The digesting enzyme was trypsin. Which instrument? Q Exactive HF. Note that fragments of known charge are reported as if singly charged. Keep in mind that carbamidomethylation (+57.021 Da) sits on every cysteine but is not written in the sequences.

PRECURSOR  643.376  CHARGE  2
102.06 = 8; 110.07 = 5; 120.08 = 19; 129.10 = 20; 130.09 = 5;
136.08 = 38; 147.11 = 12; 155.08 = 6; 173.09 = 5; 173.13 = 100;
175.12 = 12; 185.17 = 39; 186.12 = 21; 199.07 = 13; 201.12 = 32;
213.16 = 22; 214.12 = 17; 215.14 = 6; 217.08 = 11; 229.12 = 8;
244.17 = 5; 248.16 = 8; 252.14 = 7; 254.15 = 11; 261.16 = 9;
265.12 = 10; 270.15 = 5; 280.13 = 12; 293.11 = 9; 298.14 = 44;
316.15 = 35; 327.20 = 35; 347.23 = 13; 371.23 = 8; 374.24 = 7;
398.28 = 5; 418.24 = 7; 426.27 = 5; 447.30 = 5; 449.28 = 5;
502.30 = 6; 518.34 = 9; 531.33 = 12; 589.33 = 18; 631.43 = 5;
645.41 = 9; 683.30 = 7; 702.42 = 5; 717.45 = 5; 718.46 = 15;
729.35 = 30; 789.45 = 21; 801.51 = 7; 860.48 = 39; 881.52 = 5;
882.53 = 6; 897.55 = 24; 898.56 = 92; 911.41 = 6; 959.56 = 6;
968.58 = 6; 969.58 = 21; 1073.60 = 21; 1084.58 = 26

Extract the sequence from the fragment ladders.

Neutral mass 1284.737 Da (precursor m/z 643.376, 2+).

y series from the C-terminal end, starting value H2O + H+ (19.018):
y1 147.11: +128.09 = K
y2 261.16: +114.05 = N
y3 374.24: +113.08 = L/I
y? 502.30: +128.06 = possibly Q, or A + G
y? 589.33: +87.03 = S
y? 702.42: +113.09 = L/I
y? 789.45: +87.03 = S
y? 860.48: +71.03 = A
y? 959.56: +99.08 = V
y? 1073.60: +114.04 = N
Mass difference, last y ion to MH+: 212.14 = possibly L/I + V

b ladder (N-terminus first), start = proton (1.007):
b2 213.16: +212.15 = possibly L/I + V
b3 327.20: +114.04 = N
b4 426.27: +99.07 = V

So far the sequence reads {212.15}NVASLS{128.06}LNK, with masses in place of the unread parts. L = Leu or Ile.

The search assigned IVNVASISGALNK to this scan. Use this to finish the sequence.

212.15: IV, 212.152 by calculation
128.06: GA, 128.059 by calculation
Peptide mass: 1284.740 Da (calculated).

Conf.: 99%
Peak identities:
129.10	y1-H2O
130.09	y1-NH3
147.11	y1
185.17	a2
213.16	b2
261.16	y2
327.20	b3
371.23	int VASI
374.24	y3
426.27	b4
502.30	y5
589.33	y6
702.42	y7
789.45	y8
860.48	y9
959.56	y10
1073.60	y11